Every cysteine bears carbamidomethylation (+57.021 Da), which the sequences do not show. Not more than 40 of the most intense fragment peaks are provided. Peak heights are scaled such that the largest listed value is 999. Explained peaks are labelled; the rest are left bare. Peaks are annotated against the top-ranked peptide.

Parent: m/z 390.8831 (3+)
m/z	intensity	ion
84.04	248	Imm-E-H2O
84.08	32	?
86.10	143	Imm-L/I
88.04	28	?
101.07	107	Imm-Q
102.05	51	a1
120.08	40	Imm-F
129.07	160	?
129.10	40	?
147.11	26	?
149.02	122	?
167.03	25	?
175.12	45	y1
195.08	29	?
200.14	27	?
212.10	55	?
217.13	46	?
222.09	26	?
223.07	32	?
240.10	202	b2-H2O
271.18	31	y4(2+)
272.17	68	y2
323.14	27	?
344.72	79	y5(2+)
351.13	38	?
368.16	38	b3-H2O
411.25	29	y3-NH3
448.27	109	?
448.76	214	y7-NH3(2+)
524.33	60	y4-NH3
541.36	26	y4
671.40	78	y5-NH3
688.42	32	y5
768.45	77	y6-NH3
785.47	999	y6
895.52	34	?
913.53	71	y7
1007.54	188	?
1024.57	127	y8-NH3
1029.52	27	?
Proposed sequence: EQQPFLRPR
Reliability: near certain, 99%
Monoisotopic mass: 1169.6305 Da | Precursor error: -2.6 ppm | Cleavages seen: 6 of 8 | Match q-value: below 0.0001 | From protein: Uncharacterized protein (SMACR_04590, A0A8S9A4C3) | Position in protein: 95-103 | Protein's organism: Sordaria macrospora | Observed mass: 1169.627 Da | Stretches of unproven order: E1-Q2, L6-R7

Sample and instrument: The sample is from Sordaria macrospora. The sample: strain: R19027 (wild type); genotype: wild type; genome: PRJNA391581; material: mycelium; time: 7 days; medium: BMM liquid medium; method: trypsin digestion, pH 8. The digest was prepared with trypsin.